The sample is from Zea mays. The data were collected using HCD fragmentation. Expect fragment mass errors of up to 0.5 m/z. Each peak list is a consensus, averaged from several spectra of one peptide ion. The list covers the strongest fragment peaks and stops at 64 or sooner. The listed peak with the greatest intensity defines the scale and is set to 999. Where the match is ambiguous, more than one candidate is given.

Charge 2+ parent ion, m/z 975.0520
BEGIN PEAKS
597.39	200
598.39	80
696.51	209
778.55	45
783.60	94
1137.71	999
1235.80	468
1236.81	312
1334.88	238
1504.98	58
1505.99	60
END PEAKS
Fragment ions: b8-H2O (597.39); b8-H2O isotope (598.39); b9-H2O (696.51); y11 (1235.80); y11 isotope (1236.81); y12 (1334.88); y14 (1504.98); y14 isotope (1505.99)
Peptide candidates:
* AAGTGSGLVVPWAPQVAVLR [weak]